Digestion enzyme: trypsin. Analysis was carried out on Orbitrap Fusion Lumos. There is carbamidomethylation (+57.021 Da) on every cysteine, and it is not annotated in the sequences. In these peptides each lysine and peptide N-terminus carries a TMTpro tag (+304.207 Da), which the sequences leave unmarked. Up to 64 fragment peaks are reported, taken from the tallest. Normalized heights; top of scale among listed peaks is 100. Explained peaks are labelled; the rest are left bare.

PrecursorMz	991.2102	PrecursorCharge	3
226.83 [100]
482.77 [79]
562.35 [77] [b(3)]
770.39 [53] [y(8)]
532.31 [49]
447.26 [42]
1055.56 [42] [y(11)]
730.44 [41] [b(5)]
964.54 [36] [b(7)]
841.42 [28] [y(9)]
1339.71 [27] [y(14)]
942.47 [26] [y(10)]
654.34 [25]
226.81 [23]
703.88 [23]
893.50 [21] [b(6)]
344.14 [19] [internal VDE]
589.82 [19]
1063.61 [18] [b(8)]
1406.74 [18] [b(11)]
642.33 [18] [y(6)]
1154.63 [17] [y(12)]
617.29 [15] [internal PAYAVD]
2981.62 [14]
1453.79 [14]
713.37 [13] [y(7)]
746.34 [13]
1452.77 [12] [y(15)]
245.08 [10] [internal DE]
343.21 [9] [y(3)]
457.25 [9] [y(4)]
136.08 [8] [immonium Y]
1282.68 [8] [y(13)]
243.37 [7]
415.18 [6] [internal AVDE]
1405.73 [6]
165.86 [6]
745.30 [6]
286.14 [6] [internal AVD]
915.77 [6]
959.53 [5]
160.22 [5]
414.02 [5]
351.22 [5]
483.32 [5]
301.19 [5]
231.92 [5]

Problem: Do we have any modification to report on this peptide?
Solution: No reportable modification.

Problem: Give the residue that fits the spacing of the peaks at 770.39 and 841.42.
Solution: The distance between the peaks is 71.03, which fits the residue mass of alanine (A), 71.04.

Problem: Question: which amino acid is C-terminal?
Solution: Residue: arginine (R).

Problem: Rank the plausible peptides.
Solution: TGVPAYAVDEVILGQVLTAGAGQNPAR
Estimated probability: 99%
Runners-up: none in contention

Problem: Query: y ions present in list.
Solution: y3, y4, y6, y7, y8, y9, y10, y11, y12, y13, y14 and y15.

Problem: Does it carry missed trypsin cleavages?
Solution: No missed cleavages.